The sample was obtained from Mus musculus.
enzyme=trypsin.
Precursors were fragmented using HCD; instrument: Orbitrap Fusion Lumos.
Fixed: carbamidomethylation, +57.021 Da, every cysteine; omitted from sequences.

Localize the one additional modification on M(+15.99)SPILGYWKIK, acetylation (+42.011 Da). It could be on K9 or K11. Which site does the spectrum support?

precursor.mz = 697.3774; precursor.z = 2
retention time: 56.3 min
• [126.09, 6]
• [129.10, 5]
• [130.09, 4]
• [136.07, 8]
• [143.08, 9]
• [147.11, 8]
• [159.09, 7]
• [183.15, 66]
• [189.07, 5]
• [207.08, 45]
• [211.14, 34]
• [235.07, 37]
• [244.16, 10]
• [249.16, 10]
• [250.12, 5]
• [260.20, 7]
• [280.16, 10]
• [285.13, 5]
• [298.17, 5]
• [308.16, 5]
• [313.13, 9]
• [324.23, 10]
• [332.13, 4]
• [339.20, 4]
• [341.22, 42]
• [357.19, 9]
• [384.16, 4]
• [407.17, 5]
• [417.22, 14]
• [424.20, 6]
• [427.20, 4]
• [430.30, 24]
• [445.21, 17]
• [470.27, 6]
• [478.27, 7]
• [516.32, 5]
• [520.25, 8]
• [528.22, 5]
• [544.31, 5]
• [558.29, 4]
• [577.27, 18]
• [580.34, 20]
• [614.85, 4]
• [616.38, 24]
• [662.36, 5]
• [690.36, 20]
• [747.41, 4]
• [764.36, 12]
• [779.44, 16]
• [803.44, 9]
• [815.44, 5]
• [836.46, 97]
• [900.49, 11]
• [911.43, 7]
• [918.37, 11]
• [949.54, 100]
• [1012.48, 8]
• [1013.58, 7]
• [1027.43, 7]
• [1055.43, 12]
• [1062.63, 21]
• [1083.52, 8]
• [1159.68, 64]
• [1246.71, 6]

K9, not K11, is consistent with y1 at 147.11 and y2 at 260.20. K9 bears the modification, and the peptide is M(+15.99)SPILGYWK(+42.01)IK.

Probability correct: 0.90
Fragment assignments:
- 126.09: Imm-K(ac)-17
- 129.10: y1-18
- 130.09: y1-17
- 136.07: Imm-Y
- 147.11: y1
- 159.09: Imm-W
- 183.15: int(PI-28)
- 207.08: a2
- 211.14: int(PI)
- 235.07: b2
- 260.20: y2
- 280.16: int(SPI-18)
- 298.17: int(SPI)
- 324.23: int(PIL)
- 332.13: b3
- 357.19: int(WK(+42.01))
- 407.17: int(GYW)
- 417.22: a4
- 427.20: b4-18
- 430.30: y3
- 445.21: b4
- 470.27: int(WK(+42.01)I)
- 520.25: int(YWK(+42.01))
- 544.31: int(PILGY)
- 558.29: b5
- 577.27: int(GYWK(+42.01))
- 580.34: y9^2+
- 614.85: y10-18^2+
- 616.38: y4
- 779.44: y5
- 836.46: y6
- 949.54: y7
- 1062.63: y8
- 1159.68: y9
- 1246.71: y10